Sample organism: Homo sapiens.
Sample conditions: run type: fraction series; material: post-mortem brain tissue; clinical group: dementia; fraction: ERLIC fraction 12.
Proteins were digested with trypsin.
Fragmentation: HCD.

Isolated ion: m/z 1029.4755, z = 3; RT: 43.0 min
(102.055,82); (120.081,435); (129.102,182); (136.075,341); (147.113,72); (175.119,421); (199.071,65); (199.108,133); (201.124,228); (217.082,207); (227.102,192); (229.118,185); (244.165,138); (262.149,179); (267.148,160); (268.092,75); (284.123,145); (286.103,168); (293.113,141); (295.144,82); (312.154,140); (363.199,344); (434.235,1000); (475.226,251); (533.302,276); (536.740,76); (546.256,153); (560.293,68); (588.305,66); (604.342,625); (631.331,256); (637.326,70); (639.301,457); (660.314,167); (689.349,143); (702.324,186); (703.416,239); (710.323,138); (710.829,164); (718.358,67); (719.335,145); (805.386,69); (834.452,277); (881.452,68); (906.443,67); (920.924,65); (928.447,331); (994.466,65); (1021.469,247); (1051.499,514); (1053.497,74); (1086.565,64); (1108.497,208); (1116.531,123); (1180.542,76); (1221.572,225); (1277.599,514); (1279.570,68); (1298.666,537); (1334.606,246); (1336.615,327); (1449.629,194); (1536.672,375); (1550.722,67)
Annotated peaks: 175.119 -> y(1); 262.149 -> y(2); 363.199 -> y(3); 434.235 -> y(4); 533.302 -> y(5); 604.342 -> y(6); 703.416 -> y(7); 834.452 -> y(8); 994.466 -> y(9); 1051.499 -> y(10); 1180.542 -> y(11); 1277.599 -> y(12); 639.301 -> y(12) 2+; 1334.606 -> y(13); 1449.629 -> y(14); 1536.672 -> y(15); 560.293 -> b(6); 631.331 -> b(7); 718.358 -> b(8); 805.386 -> b(9); 906.443 -> b(10); 1021.469 -> b(11); 1108.497 -> b(12); 1221.572 -> b(13); 1336.615 -> b(14); 719.335 -> b(15) 2+; 1550.722 -> b(16); 710.323 -> b(15)-H2O 2+; 710.829 -> b(15)-NH3 2+; 199.071 -> internal-TD-H2O; 199.108 -> internal-PE-CO; 201.124 -> internal-SL; 217.082 -> internal-TD; 227.102 -> internal-PE; 229.118 -> internal-LD; 284.123 -> internal-GPE; 102.055 -> immonium E; 120.081 -> immonium F
Potential peptides: {"FRGAGAASSTDSLDTLSN[Deamidated]GPEGC[Carbamidomethyl]MVAVATSR": "secure, 99%"}
Formula: C125H204N38O49S2
Calculated mass: 3085.4081 Da
Precursor error: -1.1 ppm
Matched intensity: 71%
Cleavages seen: 25 of 30
Precursor neutral mass: 3085.405 Da
Residues whose order the peaks leave open: F1-A6